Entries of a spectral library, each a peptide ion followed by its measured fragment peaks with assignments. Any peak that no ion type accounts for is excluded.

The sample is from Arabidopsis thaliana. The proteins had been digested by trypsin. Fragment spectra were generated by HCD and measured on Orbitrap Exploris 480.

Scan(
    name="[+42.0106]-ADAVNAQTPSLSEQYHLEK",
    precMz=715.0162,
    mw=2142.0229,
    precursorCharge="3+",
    mz=np.array([129.103,130.087,136.076,143.118,147.113,157.098,158.093,159.077,171.113,185.093,186.088,187.072,200.103,202.119,212.104,214.119,229.083,230.114,258.146,272.125,276.156,285.157,286.141,300.120,301.151,314.147,389.241,399.189,415.194,526.300,584.270,665.838,689.365,771.383,771.883,817.426,864.423,946.469,1033.498,1146.583,1233.613,1312.657,1313.658,1330.667,1431.714]),
    intensity=np.array([6,3,4,4,7,4,8,4,4,10,9,6,8,4,6,8,61,11,5,32,6,7,3,100,5,17,7,16,10,11,6,26,8,5,6,7,4,7,26,9,11,4,5,80,17]),
    annotation=["y1-18","y1-17","immonium Y","AV-28 internal","y1","PS-28 internal","NA-28 internal","DA-28 internal","AV internal","PS internal","NA internal","DA internal","AQ internal","QT-28 internal","QT-18 internal","VN internal","b2","QT internal","y2-18","a3","y2","AVN internal","DAV internal","b3","AQT internal","NAQ internal","y3","b4","NAQT internal","y4","b6","y11(2+)","y5","y13-18(2+)","y13-17(2+)","y6","y15-17(2+)","y7","y8","y9","y10","y11-18","y11-18 isotope","y11","y12"]
)
Reliability: 99%

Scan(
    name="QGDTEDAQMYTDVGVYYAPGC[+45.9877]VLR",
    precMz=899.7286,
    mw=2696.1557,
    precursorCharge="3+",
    mz=np.array([136.076,175.120,217.083,288.203,299.141,327.135,345.676,385.138,513.199,531.212,593.294,629.210,690.345,717.272,761.382,827.323,845.331,924.446,958.360,959.354,976.372,1087.512,1186.586,1243.601,1337.507,1355.514,1511.615,1512.613,1558.738]),
    intensity=np.array([100,7,7,8,17,9,21,6,7,7,8,8,100,15,60,13,21,86,7,14,22,64,8,32,13,15,8,10,7]),
    annotation=["immonium Y","y1","DT internal","y2","YY-28 internal","YY internal","y6(2+)","b4-17","b5-18","b5","y5","b6-17","y6","b7","y7","b8-18","b8","y8","b9-18","b9-17","b9","y9","y10","y11","b12-18","b12","b14","b14 isotope","y14"]
)
Reliability: 99%